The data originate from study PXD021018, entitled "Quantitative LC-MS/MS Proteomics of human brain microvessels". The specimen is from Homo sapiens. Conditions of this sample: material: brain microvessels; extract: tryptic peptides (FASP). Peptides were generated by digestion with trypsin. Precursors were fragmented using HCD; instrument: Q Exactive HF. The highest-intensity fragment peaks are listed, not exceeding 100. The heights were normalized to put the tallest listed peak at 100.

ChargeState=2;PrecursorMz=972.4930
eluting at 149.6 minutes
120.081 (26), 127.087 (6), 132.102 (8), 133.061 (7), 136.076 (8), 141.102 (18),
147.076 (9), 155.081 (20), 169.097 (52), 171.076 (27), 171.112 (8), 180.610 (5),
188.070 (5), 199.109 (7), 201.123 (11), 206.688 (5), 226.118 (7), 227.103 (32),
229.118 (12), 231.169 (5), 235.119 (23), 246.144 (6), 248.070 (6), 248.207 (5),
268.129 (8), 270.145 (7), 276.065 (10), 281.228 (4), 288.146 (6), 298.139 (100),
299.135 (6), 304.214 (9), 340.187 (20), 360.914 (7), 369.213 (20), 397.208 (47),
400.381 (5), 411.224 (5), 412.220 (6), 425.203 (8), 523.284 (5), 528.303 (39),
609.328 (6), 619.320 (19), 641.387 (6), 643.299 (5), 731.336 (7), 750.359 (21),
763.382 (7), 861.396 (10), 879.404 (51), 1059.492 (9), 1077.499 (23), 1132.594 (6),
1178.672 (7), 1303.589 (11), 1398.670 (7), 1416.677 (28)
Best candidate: HPAELAMEPTPELPAEVL [very strong]
Modified residues: none; Bonds covered: 9 of 17; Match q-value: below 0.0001; Order not shown by the fragments: H1-P2, A3-A6, P9-T10, P11-E12, P14-E16
Assignments: 132.10 -> y1, 231.17 -> y2, 235.12 -> b2, 288.15 -> b3-H2O, 298.14 -> int PAE, 340.19 -> int PEL, 397.21 -> int PAEV, 411.22 -> int PAEL, 425.20 -> int EPTP, 528.30 -> y5, 619.32 -> b6, 641.39 -> y6, 643.30 -> b12-H2O 2+, 750.36 -> b7, 861.40 -> b8-H2O, 879.40 -> b8, 1059.49 -> b10-H2O, 1077.50 -> b10, 1303.59 -> b12, 1398.67 -> b13-H2O, 1416.68 -> b13